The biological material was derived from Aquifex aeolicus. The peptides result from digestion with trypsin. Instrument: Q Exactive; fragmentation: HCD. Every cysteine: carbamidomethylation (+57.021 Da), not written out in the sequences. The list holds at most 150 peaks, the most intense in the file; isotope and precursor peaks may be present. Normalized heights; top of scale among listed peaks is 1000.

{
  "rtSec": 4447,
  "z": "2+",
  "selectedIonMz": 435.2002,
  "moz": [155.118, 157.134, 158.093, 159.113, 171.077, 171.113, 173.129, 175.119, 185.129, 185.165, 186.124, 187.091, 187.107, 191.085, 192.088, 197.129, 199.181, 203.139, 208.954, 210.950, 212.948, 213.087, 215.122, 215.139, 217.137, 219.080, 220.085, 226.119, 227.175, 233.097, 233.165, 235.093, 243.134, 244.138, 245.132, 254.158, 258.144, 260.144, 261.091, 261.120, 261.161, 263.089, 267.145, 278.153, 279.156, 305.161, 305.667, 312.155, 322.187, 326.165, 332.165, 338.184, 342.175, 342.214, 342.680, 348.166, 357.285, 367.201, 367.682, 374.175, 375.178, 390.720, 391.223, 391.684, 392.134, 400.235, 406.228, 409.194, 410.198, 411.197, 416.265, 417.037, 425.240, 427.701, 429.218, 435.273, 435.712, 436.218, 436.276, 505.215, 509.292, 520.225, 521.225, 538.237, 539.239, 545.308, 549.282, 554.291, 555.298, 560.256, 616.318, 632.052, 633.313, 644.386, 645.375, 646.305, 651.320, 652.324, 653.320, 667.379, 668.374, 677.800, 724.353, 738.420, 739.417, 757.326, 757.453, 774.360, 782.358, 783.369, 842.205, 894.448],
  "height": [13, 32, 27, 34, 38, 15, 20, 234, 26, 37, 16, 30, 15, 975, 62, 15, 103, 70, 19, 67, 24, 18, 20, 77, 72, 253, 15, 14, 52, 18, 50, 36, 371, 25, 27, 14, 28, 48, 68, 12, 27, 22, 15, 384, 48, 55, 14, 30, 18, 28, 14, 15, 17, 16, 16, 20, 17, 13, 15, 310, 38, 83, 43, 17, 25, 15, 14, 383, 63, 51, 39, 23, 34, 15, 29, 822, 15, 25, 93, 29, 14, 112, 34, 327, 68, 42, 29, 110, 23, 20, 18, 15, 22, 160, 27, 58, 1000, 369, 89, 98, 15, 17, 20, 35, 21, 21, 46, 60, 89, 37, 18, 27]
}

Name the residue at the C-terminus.
Lysine, written K.

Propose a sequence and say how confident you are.
SMLEMMK 0.99

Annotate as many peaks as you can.
y2 278.153
y3 409.194
y4 538.237
y5 651.320
y5^2 326.165
y6 782.358
y6^2 391.684
b2 219.080
b3 332.165
y2-18 260.144
y4-18 520.225
y5-18 633.313
a2 191.085
internal LE-28 215.139
internal ML-28 217.137
internal EM-28 233.097
internal MM-28 235.093
internal LE 243.134
internal ML 245.132
internal EM 261.091
internal MM 263.089
internal MLE 374.175
internal EMM 392.134
internal MLEM 505.215
a2+i 192.088
b2+i 220.085
internal LE+i 244.138
y2+i 279.156
internal MLE+i 375.178
y3+i 410.198
y4-18+i 521.225
y4+i 539.239
y5+i 652.324
y6+i 783.369